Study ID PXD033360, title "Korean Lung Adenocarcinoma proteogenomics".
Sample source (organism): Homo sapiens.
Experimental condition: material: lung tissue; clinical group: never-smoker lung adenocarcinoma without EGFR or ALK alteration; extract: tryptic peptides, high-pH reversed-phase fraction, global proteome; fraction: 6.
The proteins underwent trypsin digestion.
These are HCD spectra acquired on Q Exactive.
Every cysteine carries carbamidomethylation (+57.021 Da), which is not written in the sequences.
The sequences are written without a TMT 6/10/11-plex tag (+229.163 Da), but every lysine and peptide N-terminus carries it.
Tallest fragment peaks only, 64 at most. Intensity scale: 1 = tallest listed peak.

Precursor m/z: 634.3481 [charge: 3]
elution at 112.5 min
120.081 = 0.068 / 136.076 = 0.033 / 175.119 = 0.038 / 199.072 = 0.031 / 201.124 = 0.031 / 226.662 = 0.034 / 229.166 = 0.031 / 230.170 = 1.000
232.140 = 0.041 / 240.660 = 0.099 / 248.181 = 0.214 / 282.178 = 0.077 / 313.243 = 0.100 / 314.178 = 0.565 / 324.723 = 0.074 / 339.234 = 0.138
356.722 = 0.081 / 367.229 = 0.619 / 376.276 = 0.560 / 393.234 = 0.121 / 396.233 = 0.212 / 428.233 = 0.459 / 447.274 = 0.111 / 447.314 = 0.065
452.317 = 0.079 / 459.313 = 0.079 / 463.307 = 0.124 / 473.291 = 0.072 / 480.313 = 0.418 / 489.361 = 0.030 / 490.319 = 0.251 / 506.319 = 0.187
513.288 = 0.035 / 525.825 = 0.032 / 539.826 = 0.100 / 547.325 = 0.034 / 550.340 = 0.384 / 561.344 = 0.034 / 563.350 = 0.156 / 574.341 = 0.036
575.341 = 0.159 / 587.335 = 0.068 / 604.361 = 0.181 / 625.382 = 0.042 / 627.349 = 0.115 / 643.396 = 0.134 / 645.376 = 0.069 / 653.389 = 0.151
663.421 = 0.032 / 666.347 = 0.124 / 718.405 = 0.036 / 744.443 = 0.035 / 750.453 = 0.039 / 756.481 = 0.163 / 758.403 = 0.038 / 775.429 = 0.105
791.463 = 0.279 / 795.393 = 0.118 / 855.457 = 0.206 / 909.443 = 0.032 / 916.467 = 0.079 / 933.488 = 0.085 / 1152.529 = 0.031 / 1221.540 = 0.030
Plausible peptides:
1. HIM(+15.99)IDLGTGNNNK: 99%
Modified residues: oxidation on M3; Monoisotopic mass: 1900.0242 Da; Share of listed intensity explained: 61%; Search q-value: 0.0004; Protein: Thioredoxin-like protein 4A (TXNL4A, P83876); Position in protein: 89-101; Species: Homo sapiens
Assignments: y_1 376.276, y_2 490.319, y_3 604.361, y_4 718.405, y_5 775.429, y_7 933.488, b_1 367.229, b_2 480.313, b_2++ 240.660, b_3 627.349, b_3++ 314.178, b_5 855.457, b_5++ 428.233, b_7++ 513.288, y_2-NH3 473.291, y_3-NH3 587.335, y_5-NH3 758.403, y_7-NH3 916.467, b_3-CH4SO 563.350, b_5-CH4SO 791.463, a_1 339.234, a_2 452.317, whole tag 230.170